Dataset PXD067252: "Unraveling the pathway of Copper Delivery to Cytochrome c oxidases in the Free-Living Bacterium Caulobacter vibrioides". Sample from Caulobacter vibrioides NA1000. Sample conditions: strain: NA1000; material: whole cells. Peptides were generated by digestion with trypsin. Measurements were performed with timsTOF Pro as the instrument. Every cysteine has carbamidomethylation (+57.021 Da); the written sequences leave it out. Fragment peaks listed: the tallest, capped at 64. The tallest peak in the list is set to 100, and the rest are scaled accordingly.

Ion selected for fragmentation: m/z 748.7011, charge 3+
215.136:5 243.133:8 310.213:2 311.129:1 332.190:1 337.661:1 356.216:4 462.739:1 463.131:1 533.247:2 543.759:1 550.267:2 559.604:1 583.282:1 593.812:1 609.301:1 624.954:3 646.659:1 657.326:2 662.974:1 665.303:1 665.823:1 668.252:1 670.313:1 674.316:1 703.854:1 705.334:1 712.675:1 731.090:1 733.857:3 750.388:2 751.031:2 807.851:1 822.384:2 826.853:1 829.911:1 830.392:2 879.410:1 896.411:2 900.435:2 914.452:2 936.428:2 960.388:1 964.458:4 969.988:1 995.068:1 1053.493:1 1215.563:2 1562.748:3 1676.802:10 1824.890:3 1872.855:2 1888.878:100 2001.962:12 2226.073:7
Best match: ELIPDNPHLHNWLDM[Oxidation]AGQK (near certain, 99%)
Elemental formula: C99H150N28O30S; Calculated mass: 2243.0793 Da; Precursor mass error: +0.9 ppm; Explained intensity: 75%; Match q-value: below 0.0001; Taxon: Caulobacter vibrioides
Peak assignments:
215.136 5 a2
243.133 8 b2
310.213 2 ?
311.129 1 ?
332.190 1 y3
337.661 1 ?
356.216 4 b3
462.739 1 ?
463.131 1 ?
533.247 2 y5-NH3
543.759 1 ?
550.267 2 y5
559.604 1 ?
583.282 1 ?
593.812 1 ?
609.301 1 ?
624.954 3 ?
646.659 1 ?
657.326 2 ?
662.974 1 ?
665.303 1 y6
665.823 1 ?
668.252 1 ?
670.313 1 ?
674.316 1 ?
703.854 1 ?
705.334 1 ?
712.675 1 ?
731.090 1 ?
733.857 3 b12 2+
750.388 2 ?
751.031 2 ?
807.851 1 ?
822.384 2 ?
826.853 1 ?
829.911 1 y14-H2O 2+
830.392 2 y14-NH3 2+
879.410 1 ?
896.411 2 y15 2+
900.435 2 ?
914.452 2 ?
936.428 2 y16-NH3 2+
960.388 1 ?
964.458 4 y8
969.988 1 ?
995.068 1 ?
1053.493 1 ?
1215.563 2 y10
1562.748 3 y13
1676.802 10 y14
1824.890 3 y16-CH4SO
1872.855 2 ?
1888.878 100 y16
2001.962 12 y17
2226.073 7 ?